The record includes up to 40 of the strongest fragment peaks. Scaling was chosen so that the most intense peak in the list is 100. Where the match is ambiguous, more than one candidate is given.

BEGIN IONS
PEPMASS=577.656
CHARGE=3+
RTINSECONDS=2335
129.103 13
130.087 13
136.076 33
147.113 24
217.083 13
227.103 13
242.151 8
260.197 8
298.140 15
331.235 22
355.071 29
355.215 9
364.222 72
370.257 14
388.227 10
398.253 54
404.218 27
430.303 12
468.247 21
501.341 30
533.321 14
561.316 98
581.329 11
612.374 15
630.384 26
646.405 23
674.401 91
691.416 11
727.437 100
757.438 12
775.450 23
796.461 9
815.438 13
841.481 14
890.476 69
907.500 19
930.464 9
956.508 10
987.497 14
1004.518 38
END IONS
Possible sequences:
- RQIYLTDNPEAVAIK (confidence 99%)
Chemical formula: C77H127N21O24 | Calculated mass: 1729.9363 Da | Explained intensity: 89% | Bond coverage: 12 of 14 | Protein's organism: Homo sapiens | Neutral mass: 1729.946 Da
Fragment annotation:
y1	147.113
y2	260.197
y3	331.235
y4	430.303
y5	501.341
y6	630.384
y7	727.437
y7++	364.222
y8	841.481
y9	956.508
b3	398.253
b4	561.316
b5	674.401
b6	775.450
b6++	388.227
b7	890.476
b8	1004.518
y1-H2O	129.103
y1-NH3	130.087
y6-H2O	612.374
y7-H2O++	355.215
b6-H2O	757.438
b8-NH3	987.497
a3	370.257
a4	533.321
a5	646.405
int(TD)	217.083
int(PE)	227.103
int(QI)	242.151
int(PEA)	298.140
int(PEAVA)	468.247
int(PEAVAI)	581.329
imm. Y	136.076

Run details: The sample is from Homo sapiens. Fragmentation used: HCD.